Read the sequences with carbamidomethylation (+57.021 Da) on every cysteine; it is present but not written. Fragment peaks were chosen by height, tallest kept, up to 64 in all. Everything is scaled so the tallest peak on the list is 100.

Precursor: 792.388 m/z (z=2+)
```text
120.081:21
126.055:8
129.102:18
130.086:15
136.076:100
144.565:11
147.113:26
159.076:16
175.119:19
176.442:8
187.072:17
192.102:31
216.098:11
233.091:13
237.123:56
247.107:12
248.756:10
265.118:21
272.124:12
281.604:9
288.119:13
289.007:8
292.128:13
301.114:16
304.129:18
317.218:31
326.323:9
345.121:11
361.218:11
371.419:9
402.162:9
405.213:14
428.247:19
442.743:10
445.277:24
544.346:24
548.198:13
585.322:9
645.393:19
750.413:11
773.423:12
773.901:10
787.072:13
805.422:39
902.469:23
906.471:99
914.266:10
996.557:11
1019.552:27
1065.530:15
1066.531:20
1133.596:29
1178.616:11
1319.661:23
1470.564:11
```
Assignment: YTGENLTCTVQGLK [99%]
Formula: C67H110N18O24S; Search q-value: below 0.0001; Measured neutral mass: 1582.761 Da; Order not shown by the fragments: Y1-T2, G3-E4, G12-L13
Marked peaks: y1-H2O at 129.10; y1-NH3 at 130.09; immonium Y at 136.08; y1 at 147.11; internal TG at 159.08; internal GE at 187.07; a2 at 237.12; b2-H2O at 247.11; b2 at 265.12; internal TGE at 288.12; internal GEN at 301.11; b3-H2O at 304.13; y3 at 317.22; internal TGEN at 402.16; y4-NH3 at 428.25; y4 at 445.28; y5 at 544.35; b5-NH3 at 548.20; y6 at 645.39; y7 at 805.42; y8 at 906.47; y9 at 1019.55; y10 at 1133.60; y12 at 1319.66

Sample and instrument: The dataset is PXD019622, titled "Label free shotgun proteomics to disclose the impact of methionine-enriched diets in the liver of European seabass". The material is from Dicentrarchus labrax. Cleavage enzyme: trypsin. Mass spectrometer used: Q Exactive.